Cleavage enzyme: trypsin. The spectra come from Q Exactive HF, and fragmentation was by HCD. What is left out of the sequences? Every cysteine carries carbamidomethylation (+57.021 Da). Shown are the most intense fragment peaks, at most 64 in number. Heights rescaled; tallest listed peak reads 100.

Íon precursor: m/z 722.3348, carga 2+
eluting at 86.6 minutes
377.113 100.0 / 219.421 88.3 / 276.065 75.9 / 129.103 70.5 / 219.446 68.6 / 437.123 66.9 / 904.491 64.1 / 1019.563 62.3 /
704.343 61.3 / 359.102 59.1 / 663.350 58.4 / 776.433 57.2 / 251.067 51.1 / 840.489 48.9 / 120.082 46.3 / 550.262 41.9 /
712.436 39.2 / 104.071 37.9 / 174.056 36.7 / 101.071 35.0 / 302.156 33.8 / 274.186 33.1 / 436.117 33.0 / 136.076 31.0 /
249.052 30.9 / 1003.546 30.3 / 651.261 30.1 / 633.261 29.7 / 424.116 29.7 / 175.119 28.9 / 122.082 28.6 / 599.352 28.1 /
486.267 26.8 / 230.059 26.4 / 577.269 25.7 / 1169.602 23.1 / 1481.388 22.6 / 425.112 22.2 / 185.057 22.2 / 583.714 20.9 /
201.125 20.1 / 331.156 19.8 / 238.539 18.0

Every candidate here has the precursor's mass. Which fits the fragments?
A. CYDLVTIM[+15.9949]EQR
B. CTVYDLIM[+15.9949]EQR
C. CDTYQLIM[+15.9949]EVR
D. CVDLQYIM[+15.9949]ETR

The answer is CDTYQLIM[+15.9949]EVR, option C.

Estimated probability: 99%
Peak assignments: 175.119 [y1+] | 274.186 [y2+] | 550.262 [y4+] | 663.350 [y5+] | 776.433 [y6+] | 904.491 [y7+] | 276.065 [b2+] | 377.113 [b3+] | 486.267 [y4-CH4SO+] | 599.352 [y5-CH4SO+] | 712.436 [y6-CH4SO+] | 840.489 [y7-CH4SO+] | 359.102 [b3-H2O+] | 101.071 [immonium Q] | 136.076 [immonium Y]